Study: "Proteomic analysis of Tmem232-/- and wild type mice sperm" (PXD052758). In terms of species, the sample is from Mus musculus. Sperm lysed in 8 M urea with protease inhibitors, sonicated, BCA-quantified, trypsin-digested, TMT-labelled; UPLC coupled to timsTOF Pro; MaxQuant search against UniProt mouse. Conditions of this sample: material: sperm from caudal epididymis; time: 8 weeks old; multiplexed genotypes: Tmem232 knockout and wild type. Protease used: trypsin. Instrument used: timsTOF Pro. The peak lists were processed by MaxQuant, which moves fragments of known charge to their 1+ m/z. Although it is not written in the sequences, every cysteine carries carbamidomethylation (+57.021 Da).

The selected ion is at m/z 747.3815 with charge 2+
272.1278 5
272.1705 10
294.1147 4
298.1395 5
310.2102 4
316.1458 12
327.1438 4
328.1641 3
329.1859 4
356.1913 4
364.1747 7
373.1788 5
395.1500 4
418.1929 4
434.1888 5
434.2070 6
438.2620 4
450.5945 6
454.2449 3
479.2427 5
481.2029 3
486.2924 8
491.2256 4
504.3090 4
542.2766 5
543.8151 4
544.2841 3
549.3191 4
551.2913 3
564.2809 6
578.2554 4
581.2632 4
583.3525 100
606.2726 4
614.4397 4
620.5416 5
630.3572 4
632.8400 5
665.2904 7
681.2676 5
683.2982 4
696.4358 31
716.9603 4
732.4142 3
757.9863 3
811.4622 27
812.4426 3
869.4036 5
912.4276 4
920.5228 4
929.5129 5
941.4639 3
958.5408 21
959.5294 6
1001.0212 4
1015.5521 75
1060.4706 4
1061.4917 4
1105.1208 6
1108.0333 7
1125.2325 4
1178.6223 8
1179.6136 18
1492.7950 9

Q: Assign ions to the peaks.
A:
y5 583.3525
y9 1015.5521
y6 696.4358
y7 811.4622
b3 316.1458
y2 272.1705
y10 1178.6223
b6-H2O 665.2904
b3-H2O 298.1395
y3-NH3 356.1913
b6 683.2982

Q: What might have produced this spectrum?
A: N[Deamidated]SLYGFDIPLTPR
Match probability: 98%

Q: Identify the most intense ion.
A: The annotation at m/z 583.3525 is y5, which stands for the last 5 residues (PLTPR), charge 1+.

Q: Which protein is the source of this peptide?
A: EF-hand calcium-binding domain-containing protein 6 (Efcab6, Q6P1E8), residues 896 to 908.